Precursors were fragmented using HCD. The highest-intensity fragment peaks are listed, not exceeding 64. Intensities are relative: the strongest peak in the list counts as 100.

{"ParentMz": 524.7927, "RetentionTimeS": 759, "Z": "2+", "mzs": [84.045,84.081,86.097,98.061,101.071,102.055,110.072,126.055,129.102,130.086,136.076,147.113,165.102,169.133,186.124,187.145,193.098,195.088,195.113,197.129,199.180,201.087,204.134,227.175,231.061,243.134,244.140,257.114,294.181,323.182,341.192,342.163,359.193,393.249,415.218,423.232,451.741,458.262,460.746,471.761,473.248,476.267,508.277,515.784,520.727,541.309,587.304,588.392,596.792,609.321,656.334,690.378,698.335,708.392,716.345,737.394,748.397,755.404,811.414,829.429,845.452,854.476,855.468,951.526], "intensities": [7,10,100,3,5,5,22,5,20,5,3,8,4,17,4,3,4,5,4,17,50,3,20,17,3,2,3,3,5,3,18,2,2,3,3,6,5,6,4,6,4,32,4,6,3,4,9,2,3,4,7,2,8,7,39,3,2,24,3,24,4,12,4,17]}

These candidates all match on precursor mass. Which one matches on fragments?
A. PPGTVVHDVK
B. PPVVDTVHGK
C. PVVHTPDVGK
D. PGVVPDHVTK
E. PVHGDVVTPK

Answer: B, PPVVDTVHGK. A count of matched b and y ions gives 6 for A, 18 for B, 8 for C, 4 for D and 5 for E.

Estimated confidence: 0.99
Annotated peaks: [(476.267, "y9^2+"), (755.404, "y7"), (110.072, "imm H"), (204.134, "y2"), (129.102, "y1-H2O"), (341.192, "y3"), (951.526, "y9"), (854.476, "y8"), (84.081, "imm K-NH3"), (147.113, "y1"), (656.334, "y6"), (708.392, "b7"), (515.784, "precursor-H2O^2+"), (423.232, "b8^2+"), (294.181, "b3"), (130.086, "y1-NH3"), (451.741, "b9^2+"), (845.452, "b8"), (541.309, "y5"), (508.277, "b5"), (195.113, "b2"), (186.124, "y2-H2O"), (609.321, "b6"), (737.394, "y7-H2O"), (323.182, "y3-H2O"), (415.218, "int. VVDT"), (393.249, "b4"), (690.378, "b7-H2O")]